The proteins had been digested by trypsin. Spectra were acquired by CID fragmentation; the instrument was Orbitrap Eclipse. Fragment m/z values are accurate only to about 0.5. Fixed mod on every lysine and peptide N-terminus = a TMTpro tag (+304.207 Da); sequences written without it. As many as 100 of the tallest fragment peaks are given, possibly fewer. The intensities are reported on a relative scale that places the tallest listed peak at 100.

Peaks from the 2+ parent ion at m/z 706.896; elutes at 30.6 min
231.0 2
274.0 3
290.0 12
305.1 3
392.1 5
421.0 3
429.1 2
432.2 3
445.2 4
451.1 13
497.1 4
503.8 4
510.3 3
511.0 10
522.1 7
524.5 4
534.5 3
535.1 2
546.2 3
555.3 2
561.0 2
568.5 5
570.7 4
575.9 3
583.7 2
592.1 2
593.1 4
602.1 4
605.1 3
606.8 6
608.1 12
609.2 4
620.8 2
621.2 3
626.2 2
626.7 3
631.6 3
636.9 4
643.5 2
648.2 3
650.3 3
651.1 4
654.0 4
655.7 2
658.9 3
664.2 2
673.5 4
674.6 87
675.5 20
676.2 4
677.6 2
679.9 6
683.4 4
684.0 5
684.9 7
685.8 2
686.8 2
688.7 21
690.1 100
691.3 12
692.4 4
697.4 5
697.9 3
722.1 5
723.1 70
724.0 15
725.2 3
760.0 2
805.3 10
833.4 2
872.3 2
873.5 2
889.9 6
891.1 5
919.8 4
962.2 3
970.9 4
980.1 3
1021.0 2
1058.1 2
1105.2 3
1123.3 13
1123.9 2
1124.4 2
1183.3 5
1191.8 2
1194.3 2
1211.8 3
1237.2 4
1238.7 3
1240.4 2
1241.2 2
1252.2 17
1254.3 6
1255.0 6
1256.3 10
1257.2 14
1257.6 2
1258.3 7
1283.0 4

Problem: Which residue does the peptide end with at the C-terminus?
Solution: Lysine (K).

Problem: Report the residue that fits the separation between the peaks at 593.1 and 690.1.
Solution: Gap of 97.0 observed, consistent with residue mass 97.1 for proline (P).

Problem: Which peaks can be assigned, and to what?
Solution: 451.1 (y1), 522.1 (y2), 593.1 (y3), 690.1 (y4), 805.3 (y5), 511.0 (y7++), 392.1 (b1), 608.1 (b3), 723.1 (b4), 962.2 (b7), 609.2 (b3 iso1), 691.3 (y4 iso1), 724.0 (b4 iso1)

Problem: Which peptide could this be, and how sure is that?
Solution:
#1 STDDPAAK: 95%

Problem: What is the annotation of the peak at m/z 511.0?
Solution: The peak at m/z 511.0 is the ion y7++, which here means the last 7 residues (TDDPAAK), charge 2+.

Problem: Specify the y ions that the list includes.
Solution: y1, y2, y3, y4, y5 and y7.

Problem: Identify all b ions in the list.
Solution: b1, b3, b4 and b7.